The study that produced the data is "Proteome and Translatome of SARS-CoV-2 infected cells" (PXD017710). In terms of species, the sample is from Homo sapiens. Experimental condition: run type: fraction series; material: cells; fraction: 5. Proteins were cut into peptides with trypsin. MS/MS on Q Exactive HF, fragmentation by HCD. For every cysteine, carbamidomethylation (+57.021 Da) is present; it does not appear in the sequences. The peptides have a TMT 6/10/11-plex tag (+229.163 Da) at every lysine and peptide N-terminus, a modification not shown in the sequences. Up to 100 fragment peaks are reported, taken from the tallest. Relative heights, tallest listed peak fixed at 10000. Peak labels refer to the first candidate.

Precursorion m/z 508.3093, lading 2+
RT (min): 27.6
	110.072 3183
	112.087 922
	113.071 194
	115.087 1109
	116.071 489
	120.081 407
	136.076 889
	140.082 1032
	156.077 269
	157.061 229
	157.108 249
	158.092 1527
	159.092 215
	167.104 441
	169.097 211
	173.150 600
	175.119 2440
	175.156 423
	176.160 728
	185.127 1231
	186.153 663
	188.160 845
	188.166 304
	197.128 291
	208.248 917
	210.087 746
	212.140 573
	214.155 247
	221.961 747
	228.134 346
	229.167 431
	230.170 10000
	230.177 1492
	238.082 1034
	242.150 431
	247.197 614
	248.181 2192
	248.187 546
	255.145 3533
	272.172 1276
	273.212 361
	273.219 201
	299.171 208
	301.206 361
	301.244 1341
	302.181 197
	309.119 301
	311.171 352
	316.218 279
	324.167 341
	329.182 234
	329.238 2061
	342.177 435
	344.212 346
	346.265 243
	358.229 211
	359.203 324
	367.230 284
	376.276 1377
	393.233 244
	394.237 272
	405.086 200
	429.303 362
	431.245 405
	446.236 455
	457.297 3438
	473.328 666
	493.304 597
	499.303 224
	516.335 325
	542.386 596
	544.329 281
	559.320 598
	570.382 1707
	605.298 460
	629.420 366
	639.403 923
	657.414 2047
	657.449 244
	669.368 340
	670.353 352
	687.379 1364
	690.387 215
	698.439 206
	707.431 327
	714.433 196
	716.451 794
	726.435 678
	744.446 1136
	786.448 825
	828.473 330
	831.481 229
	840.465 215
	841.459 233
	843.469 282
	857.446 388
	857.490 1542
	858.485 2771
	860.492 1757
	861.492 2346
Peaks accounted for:
immonium R-NH3	112.087
y1-H2O	157.108
y1-NH3	158.092
y1	175.119
cleaved tag	230.170
y2-NH3	255.145
y2	272.172
a1	301.244
int(QLS-H2O)	311.171
int(QLS)	329.182
b1	329.238
y3-NH3	342.177
y3	359.203
a2	429.303
y4	446.236
b2	457.297
precursor-H2O++	499.303
a3	542.386
y5	559.320
b3	570.382
a4	629.420
b4-H2O	639.403
b4	657.414
y6-H2O	669.368
y6-NH3	670.353
y6	687.379
a5	716.451
b5-H2O	726.435
b5	744.446
ID: VQLSSPR
Match probability: 0.95
Modifications: only the fixed ones
Chemical formula: C41[13C]4H79N12[15N]O13
Monoisotopic mass: 1014.6025 Da
Precursor error: +1.5 ppm
Cleavages seen: 6 of 6
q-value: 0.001
Protein match: Alpha-mannosidase 2C1 (MAN2C1, Q9NTJ4)
Position in protein: 488-494
Organism: Homo sapiens